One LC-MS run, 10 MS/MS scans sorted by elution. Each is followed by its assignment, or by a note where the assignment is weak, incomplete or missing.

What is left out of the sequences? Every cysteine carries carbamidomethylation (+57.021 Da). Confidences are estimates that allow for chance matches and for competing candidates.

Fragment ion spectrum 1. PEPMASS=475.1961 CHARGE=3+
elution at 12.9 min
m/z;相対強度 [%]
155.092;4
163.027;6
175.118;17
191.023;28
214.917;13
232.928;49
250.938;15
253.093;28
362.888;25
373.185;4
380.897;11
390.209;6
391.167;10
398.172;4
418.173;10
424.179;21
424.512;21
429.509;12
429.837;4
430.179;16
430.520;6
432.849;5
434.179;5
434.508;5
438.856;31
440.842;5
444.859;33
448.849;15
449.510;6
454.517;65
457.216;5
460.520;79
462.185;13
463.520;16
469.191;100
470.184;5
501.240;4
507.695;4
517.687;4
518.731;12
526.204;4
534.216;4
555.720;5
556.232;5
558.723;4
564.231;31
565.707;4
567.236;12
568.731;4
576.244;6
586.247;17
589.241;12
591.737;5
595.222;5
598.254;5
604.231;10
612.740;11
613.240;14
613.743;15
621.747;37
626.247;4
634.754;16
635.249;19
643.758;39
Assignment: none found

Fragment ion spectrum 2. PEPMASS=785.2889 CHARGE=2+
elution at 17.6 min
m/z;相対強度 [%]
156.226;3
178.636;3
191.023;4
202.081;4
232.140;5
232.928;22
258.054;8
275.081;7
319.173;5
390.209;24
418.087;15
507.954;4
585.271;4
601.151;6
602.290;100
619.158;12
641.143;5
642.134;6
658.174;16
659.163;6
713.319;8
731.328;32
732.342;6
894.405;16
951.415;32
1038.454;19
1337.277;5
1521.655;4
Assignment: CNCN[Ammonia-loss]SGYEPDASGR
Posterior probability: 55%
Lower-ranked matches: CN[Ammonia-loss]CNSGYEPDASGR (20%)
Positional isomers that this scan does not fully resolve.
Peak labels for the first candidate: 232.14 is y2, 258.05 is b2-NH3, 275.08 is b2, 319.17 is y3, 390.21 is y4, 418.09 is b3-NH3, 601.15 is b5-H2O, 602.29 is y6, 619.16 is b5, 658.17 is b6-H2O, 713.32 is y7-H2O, 731.33 is y7, 951.42 is y9, 1038.45 is y10

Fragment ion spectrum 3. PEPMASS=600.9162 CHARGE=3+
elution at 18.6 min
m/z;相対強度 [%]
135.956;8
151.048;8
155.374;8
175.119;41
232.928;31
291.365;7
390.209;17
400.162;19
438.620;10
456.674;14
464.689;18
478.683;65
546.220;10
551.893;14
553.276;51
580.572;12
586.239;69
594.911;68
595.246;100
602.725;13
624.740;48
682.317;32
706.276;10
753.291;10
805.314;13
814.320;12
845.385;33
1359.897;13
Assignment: FAQHGTFEYEYSQR and a calcium ion in place of two protons (+37.947 Da), position not fixed by the fragments
Posterior probability: 40%
Lower-ranked matches: none
Peak labels: 175.12 is y1, 390.21 is y3, 478.68 is b8²⁺, 551.89 is y13³⁺, 553.28 is y4, 594.91 is p-H2O³⁺, 595.25 is p-NH3³⁺, 624.74 is b10²⁺, 682.32 is y5, 706.28 is b11²⁺, 805.31 is b13-NH3²⁺, 845.39 is y6

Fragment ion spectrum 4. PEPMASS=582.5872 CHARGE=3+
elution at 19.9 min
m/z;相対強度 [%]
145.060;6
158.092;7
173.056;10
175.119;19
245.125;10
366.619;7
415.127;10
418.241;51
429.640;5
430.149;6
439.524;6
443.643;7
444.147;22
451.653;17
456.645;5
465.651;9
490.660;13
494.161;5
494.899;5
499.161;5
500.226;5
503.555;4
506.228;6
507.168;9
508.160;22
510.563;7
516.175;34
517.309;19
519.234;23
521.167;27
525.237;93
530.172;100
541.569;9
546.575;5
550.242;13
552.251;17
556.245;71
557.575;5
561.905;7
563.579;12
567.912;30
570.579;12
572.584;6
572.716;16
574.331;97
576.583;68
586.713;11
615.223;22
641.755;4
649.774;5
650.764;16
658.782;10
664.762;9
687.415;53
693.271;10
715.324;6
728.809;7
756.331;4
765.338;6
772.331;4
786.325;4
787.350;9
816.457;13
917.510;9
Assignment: unidentified

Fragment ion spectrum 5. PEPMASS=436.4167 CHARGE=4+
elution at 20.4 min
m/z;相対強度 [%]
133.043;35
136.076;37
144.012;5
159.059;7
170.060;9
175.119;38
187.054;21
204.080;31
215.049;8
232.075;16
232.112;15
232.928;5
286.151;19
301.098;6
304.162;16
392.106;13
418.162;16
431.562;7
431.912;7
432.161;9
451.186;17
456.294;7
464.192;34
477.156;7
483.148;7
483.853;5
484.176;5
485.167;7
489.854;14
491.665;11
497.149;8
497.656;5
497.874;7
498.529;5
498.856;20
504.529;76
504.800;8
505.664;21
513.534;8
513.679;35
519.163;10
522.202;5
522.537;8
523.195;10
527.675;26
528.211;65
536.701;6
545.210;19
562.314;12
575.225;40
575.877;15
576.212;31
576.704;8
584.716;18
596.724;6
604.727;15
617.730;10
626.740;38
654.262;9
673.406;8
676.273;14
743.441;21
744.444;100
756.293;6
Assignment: no peptide assigned

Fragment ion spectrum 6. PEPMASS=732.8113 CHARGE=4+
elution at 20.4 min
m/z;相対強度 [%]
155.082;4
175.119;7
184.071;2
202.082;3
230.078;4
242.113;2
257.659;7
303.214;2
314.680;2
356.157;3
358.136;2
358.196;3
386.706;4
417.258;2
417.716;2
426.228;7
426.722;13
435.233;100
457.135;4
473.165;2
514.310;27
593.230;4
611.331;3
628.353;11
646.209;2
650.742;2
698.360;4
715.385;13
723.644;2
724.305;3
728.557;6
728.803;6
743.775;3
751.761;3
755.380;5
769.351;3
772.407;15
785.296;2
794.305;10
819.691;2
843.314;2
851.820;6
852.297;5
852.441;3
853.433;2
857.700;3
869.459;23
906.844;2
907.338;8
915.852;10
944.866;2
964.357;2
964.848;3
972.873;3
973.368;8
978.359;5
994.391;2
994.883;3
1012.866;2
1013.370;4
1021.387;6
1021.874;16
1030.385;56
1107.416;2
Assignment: NDQDTWDYTNPNLSGQGDPGSNPNKR plus a potassium ion in place of a proton (+37.956 Da), site not determined
Posterior probability: 40%
Lower-ranked matches: none
Peak labels: 155.08 is internal PG, 175.12 is y1, 202.08 is a2, 230.08 is b2, 242.11 is internal PGS, 257.66 is y4²⁺, 303.21 is y2, 314.68 is y5²⁺, 356.16 is internal PGSN, 358.14 is b3, 358.20 is y6²⁺, 386.71 is y7²⁺, 417.26 is y3, 426.23 is y8-H2O²⁺, 426.72 is y8-NH3²⁺, 435.23 is y8²⁺, 473.17 is b4, 514.31 is y4, 611.33 is y5-NH3, 628.35 is y5, 698.36 is y6-NH3, 715.39 is y6, 723.64 is y20³⁺, 728.56 is p-NH3⁴⁺, 728.80 is p-NH3⁴⁺ 13C, 755.38 is y7-NH3, 772.41 is y7, 852.44 is y8-NH3, 857.70 is y23³⁺, 869.46 is y8

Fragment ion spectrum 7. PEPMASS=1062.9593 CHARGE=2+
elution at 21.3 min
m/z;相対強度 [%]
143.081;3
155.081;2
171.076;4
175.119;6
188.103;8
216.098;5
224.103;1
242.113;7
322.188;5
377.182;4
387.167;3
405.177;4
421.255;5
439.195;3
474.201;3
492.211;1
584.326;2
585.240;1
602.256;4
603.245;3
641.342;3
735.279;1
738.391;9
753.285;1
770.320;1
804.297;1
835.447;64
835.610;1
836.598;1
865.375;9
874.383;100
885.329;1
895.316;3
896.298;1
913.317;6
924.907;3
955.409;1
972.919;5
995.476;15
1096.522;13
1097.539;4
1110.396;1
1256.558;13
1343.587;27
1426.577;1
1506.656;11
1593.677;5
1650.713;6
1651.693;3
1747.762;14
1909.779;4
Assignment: unidentified

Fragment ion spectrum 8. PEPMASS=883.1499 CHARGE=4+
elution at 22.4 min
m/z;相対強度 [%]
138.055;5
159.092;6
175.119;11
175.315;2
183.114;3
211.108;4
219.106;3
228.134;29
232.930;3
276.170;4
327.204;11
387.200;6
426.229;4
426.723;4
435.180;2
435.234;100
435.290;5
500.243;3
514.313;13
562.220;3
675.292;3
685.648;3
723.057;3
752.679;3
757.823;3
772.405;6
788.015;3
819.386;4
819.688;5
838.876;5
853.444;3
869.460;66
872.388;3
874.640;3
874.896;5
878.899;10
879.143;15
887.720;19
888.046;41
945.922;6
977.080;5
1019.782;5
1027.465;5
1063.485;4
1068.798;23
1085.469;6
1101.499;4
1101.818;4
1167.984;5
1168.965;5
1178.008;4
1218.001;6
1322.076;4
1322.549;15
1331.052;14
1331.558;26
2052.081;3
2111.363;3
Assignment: LNVFKNDQDTWDYTNPNLSGQGDPGSNPNKR and a calcium ion in place of two protons (+37.947 Da), position not fixed by the fragments
Posterior probability: 40%
Lower-ranked matches: none
Peak labels: 159.09 is W immonium, 175.12 is y1, 211.11 is b2-NH3, 228.13 is b2, 276.17 is internal FK, 327.20 is b3, 426.23 is y8-H2O²⁺, 426.72 is y8-NH3²⁺, 435.23 is y8²⁺, 514.31 is y4, 772.41 is y7, 869.46 is y8, 878.90 is p-NH3⁴⁺, 879.14 is p-NH3⁴⁺ 13C, 945.92 is y18²⁺, 1027.47 is y19²⁺, 1101.50 is y29³⁺, 1178.01 is y21²⁺, 1322.55 is b23-NH3²⁺, 1331.05 is b23²⁺, 1331.56 is b23²⁺ 13C

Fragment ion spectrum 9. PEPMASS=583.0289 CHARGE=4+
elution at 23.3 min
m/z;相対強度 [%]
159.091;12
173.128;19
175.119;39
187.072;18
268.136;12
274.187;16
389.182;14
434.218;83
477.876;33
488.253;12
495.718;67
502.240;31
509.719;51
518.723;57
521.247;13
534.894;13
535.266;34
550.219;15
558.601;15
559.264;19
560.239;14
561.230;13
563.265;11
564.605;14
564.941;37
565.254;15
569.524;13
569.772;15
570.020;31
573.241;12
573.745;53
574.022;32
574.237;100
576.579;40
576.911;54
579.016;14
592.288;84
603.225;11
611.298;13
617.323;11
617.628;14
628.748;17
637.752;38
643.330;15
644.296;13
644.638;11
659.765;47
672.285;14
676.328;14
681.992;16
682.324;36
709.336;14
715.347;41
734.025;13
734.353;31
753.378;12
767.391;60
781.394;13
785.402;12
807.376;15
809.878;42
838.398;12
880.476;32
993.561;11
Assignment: EGVLKEEILLACEGGTGTCVR with a calcium ion in place of two protons (+37.947 Da) (unlocalised)
Posterior probability: 90%
Lower-ranked matches: none
Taxon: Homo sapiens
Peak labels: 175.12 is y1, 187.07 is b2, 268.14 is y4²⁺, 274.19 is y2, 434.22 is y3, 535.27 is y4, 592.29 is y5, 603.23 is y11²⁺, 644.30 is y17³⁺, 659.77 is y12²⁺, 681.99 is y18³⁺, 682.32 is y18³⁺ 13C, 734.03 is y20³⁺, 767.39 is b7-H2O, 785.40 is b7, 807.38 is y8, 809.88 is b15-H2O²⁺, 880.48 is b8-H2O, 993.56 is b9-H2O

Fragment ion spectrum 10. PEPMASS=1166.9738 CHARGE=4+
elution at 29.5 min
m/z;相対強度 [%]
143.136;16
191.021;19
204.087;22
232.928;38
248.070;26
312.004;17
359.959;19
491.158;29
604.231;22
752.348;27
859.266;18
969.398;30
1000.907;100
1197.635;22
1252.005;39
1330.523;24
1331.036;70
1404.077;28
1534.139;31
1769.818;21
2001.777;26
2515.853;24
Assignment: SCQDIDECSFQNICVFGTCNNLP[Oxidation]GMFHCICDDGYELDR via the M+2 peak
Posterior probability: 35%
Lower-ranked matches: SCQDIDECSFQNICVFGTCNNLPGM[Oxidation]FHCICDDGYELDR via the M+2 peak (20%)
Positional isomers that this scan does not fully resolve.
Peak labels for the first candidate: 248.07 is b2, 491.16 is b4, 604.23 is b5, 752.35 is y6, 969.40 is y24³⁺, 1000.91 is y16²⁺, 1330.52 is y22²⁺, 1331.04 is y22²⁺ 13C, 1404.08 is y23²⁺

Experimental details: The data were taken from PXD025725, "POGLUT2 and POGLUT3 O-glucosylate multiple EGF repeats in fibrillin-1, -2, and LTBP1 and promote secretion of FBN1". This one is from Homo sapiens. The study maps O-glucosylation of EGF repeats on fibrillin-1, fibrillin-2 and LTBP1 by the O-glucosyltransferases POGLUT2 and POGLUT3. Endogenous FBN1 immunoprecipitated from primary dermal fibroblast medium and recombinant protein fragments expressed in wild-type or POGLUT2/3 double-knockout HEK293T cells were digested and analysed by LC-MS/MS to find and quantify modified peptides. Sample details: strain: HEK293T; material: recombinant protein purified from conditioned medium; genotype: wild type; protein: FBN2 N-terminal fragment. Proteins were digested with trypsin. Fragmentation: HCD; instrument: Q Exactive.